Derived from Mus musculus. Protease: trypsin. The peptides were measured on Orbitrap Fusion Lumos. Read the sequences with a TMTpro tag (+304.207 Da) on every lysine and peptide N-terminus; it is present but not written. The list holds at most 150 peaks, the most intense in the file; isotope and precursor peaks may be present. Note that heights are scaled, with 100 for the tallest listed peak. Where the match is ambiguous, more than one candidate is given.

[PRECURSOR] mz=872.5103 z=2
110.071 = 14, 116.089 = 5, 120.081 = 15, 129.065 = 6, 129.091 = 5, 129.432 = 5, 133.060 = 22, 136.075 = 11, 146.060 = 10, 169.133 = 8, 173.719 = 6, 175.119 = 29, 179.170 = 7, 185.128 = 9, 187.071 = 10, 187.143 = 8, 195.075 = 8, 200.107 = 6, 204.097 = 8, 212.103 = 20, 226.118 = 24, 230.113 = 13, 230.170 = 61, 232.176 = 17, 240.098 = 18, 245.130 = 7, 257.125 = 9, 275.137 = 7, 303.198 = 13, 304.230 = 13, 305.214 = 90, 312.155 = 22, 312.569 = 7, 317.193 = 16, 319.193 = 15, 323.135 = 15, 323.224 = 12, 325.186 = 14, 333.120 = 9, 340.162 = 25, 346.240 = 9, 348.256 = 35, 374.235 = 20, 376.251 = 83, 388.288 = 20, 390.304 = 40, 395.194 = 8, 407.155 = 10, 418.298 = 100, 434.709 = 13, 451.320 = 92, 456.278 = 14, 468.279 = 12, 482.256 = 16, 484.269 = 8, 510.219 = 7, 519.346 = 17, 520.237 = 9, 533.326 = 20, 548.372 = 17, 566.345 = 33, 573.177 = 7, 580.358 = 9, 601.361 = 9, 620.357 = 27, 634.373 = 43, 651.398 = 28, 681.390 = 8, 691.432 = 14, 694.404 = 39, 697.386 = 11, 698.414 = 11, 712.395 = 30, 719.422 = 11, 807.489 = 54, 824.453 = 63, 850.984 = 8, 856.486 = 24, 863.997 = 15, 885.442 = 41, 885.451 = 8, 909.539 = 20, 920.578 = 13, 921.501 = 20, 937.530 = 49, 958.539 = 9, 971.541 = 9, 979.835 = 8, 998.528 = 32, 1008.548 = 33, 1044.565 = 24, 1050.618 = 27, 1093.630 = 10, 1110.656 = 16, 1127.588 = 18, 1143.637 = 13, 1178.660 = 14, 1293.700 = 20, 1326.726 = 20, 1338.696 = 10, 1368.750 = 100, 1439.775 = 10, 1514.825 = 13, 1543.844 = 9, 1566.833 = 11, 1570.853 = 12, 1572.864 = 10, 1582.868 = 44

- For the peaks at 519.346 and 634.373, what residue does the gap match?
  The gap equals 115.027 and corresponds to aspartate (D), which has a residue mass of 115.027.

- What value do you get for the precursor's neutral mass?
  Applying (m/z − 1.00728) × 2 yields 1743.006 Da.

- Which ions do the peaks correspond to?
  305.214 -> cleaved tag; 390.304 -> a1; 407.155 -> internal TDW[+3.9949]; 418.298 -> b1; 451.320 -> y1; 519.346 -> b2; 520.237 -> internal TDW[+3.9949]I; 566.345 -> y2; 634.373 -> b3; 694.404 -> y3; 807.489 -> y4; 824.453 -> b4; 863.997 -> p-NH3^2; 909.539 -> a5; 920.578 -> y5; 937.530 -> b5; 1050.618 -> b6; 1093.630 -> y6-NH3; 1110.656 -> y6; 1293.700 -> b8; 1326.726 -> y8

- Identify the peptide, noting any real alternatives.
  ITDW[+3.9949]ILQDK
Confidence: 0.90
Other contenders: n/a

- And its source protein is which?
  Antigen peptide transporter 1 (Tap1, P21958), residues 187 to 195 (other genes whose proteins hold it: 1).

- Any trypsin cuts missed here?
  Zero.

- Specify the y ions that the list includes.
  y1, y2, y3, y4, y5, y6 and y8.